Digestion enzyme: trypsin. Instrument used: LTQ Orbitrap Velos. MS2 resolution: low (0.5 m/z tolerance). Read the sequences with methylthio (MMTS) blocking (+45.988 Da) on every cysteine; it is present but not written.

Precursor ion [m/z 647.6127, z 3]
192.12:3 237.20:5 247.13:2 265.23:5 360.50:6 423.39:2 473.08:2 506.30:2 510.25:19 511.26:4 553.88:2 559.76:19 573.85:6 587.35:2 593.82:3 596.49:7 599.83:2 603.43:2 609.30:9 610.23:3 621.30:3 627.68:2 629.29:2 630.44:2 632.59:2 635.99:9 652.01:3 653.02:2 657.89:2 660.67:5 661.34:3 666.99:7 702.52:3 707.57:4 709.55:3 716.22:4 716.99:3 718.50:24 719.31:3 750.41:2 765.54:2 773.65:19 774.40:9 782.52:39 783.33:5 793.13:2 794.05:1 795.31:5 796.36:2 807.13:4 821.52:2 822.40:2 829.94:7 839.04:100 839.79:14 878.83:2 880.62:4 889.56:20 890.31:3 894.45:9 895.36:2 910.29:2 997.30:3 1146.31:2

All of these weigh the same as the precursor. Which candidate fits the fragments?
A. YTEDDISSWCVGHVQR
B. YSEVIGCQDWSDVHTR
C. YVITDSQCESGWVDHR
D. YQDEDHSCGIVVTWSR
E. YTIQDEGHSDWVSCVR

E, i.e. YTIQDEGHSDWVSCVR. Series b and y, matched ions: 6 for A, 2 for B, 4 for C, 1 for D and 22 for E.

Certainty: near certain, 99%
Matched peaks:
a2	237.20
b2-H2O	247.13
b2	265.23
y3	423.39
b4	506.30
y4	510.25
y4 isotope	511.26
y14+++	559.76
b10++	573.85
y10++	596.49
y5	609.30
y5 isotope	610.23
b5	621.30
b11++	666.99
y12++	718.50
y13-H2O++ or y13-NH3++	773.65
y13++	782.52
y6	795.31
y6 isotope	796.36
y14++	839.04
y15++	889.56
y7	910.29
y8	997.30